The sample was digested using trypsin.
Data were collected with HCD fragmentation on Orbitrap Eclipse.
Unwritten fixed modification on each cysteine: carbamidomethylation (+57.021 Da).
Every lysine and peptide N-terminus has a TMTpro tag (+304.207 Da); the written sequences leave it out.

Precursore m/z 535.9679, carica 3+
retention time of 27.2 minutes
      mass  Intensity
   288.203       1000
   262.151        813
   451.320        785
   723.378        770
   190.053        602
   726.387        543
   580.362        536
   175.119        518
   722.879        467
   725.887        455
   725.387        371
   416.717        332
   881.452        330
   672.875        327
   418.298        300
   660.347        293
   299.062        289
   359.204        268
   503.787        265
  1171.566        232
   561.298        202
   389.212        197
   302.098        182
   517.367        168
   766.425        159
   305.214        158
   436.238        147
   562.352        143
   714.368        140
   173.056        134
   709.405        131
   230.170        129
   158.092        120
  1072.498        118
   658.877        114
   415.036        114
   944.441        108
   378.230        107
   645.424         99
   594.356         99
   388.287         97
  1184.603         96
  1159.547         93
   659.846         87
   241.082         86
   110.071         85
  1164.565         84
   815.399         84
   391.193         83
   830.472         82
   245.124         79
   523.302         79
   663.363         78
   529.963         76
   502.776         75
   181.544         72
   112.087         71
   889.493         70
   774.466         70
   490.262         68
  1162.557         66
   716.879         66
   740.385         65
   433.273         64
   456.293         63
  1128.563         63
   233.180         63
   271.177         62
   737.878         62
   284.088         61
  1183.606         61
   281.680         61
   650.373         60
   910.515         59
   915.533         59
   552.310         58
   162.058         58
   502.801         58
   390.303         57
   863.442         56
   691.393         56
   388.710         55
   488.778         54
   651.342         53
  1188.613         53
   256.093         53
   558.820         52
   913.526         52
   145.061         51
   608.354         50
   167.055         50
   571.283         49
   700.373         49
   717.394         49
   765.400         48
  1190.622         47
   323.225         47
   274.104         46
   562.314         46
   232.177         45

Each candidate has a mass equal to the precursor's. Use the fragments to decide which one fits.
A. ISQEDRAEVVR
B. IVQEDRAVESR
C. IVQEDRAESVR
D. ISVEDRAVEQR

Candidate B: IVQEDRAVESR. Matched b and y ions by option: 3 for A, 17 for B, 14 for C and 3 for D.

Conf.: 99%
Peak annotations:
mz,ion
112.087,Imm-R-NH3
158.092,y1-NH3
175.119,y1
245.124,y2-NH3
262.151,y2
305.214,intact tag
359.204,y6^2+
390.303,a1
391.193,y3
416.717,y7^2+
418.298,b1
490.262,y4
517.367,b2
523.302,b6^2+
529.963,precursor-H2O^3+
558.820,b7^2+
561.298,y5
608.354,b8^2+
645.424,b3
672.875,b9^2+
700.373,y6-NH3
717.394,y6
774.466,b4
815.399,y7-NH3
889.493,b5
944.441,y8-NH3
1072.498,y9-NH3
1171.566,y10-NH3